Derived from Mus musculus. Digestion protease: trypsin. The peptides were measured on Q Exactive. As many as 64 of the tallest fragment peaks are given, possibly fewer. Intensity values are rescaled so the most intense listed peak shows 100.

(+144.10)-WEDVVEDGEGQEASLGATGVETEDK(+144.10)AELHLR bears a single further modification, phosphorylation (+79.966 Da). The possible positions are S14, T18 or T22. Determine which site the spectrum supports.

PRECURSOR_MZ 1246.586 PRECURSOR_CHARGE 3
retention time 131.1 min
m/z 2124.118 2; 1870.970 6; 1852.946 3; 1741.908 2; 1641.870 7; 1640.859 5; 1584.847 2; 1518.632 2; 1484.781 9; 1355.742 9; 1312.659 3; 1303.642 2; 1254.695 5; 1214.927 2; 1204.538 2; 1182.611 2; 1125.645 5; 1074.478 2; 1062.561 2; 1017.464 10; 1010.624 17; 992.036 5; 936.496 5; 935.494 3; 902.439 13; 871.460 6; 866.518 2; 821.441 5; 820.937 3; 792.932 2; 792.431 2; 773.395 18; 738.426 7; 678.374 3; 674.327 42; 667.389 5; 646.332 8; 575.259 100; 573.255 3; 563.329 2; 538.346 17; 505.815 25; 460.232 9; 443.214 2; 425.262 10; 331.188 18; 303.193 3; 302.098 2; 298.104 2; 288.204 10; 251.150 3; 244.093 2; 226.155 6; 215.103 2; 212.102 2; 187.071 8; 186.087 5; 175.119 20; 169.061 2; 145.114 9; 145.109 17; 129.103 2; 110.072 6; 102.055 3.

Evidence: y14(2+) at 871.460, y16(2+) at 935.494 and y17(2+) at 992.036. Fits S14. Does not fit T18. What is seen for y14(2+) at 871.460, y10 at 1355.742 and y11 at 1484.781 fits S14 and does not fit T22. The answer is S14, corresponding to (+144.10)-WEDVVEDGEGQEAS(+79.97)LGATGVETEDK(+144.10)AELHLR.

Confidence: 99%
Labelled peaks: 175.119: y1 +R, 288.204: y2 +L, 425.262: y3 +H, 538.346: y4 +L, 667.389: y5 +E, 738.426: y6 +A, 1010.624: y7 +K(+144.10), 505.815: y7(2+), 1125.645: y8 +D, 563.329: y8(2+), 1254.695: y9 +E, 1355.742: y10 +T, 678.374: y10(2+), 1484.781: y11 +E, 792.431: y12(2+) +V, 1640.859: y13 +G, 820.937: y13(2+), 1741.908: y14 +T, 871.460: y14(2+), 935.494: y16(2+) +GA, 992.036: y17(2+) +L, 331.188: b1 +(+144.10)-W, 460.232: b2 +E, 575.259: b3 +D, 674.327: b4 +V, 773.395: b5 +V, 902.439: b6 +E, 1017.464: b7 +D, 1074.478: b8 +G, 1852.946: y16-17, 303.193: a1, 646.332: a4, 169.061: int(GE-18), 186.087: int(GQ), 187.071: int(GE), 215.103: int(DV), 244.093: int(GEG), 251.150: int(LH), 302.098: int(EDG), 443.214: int(EDVV), 102.055: imm. E, 110.072: imm. H, 145.109: intact tag, 792.932: y12(2+) 13C, 821.441: y13(2+) 13C, 1641.870: y13 13C